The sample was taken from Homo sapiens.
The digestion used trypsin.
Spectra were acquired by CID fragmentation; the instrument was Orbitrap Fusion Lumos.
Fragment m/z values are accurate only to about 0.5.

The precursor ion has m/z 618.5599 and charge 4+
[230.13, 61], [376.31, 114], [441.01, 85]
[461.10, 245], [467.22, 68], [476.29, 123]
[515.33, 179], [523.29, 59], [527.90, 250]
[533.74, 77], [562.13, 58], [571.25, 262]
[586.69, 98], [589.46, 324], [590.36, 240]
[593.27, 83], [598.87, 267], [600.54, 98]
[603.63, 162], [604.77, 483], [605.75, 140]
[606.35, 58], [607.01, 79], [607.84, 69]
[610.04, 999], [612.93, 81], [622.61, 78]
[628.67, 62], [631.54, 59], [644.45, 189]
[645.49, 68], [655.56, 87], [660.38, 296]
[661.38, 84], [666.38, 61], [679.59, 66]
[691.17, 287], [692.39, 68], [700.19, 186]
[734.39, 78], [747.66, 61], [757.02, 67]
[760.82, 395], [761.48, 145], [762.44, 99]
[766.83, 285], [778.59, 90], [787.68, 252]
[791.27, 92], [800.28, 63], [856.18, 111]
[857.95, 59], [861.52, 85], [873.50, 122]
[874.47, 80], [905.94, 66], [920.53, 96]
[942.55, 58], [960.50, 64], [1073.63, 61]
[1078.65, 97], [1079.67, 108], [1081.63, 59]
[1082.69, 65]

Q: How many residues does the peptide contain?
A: Peptide length = 19 residues.

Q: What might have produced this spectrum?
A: (tmt)-TALENDSLHFSEHTALWDR
Match confidence: 0.99
Alternatives: none

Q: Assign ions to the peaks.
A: {"476.29": "y3", "515.33": "b3", "589.46": "y4", "604.77": "b14³⁺", "610.04": "y15³⁺", "631.54": "y10²⁺", "644.45": "b4", "645.49": "b4 13C", "660.38": "y5", "661.38": "y5 13C", "679.59": "b10²⁺", "700.19": "y11²⁺", "761.48": "y6", "778.59": "b12-H2O²⁺", "787.68": "b12²⁺", "856.18": "b13²⁺", "873.50": "b6", "874.47": "b6 13C", "960.50": "b7", "1073.63": "b8", "1082.69": "b17-H2O²⁺"}

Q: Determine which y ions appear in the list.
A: y3, y4, y5, y6, y10, y11 and y15.

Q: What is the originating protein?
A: Isoform 2 of cAMP-dependent protein kinase catalytic subunit beta (PRKACB, P22694-2), residues 43 to 61.

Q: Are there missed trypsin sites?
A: No.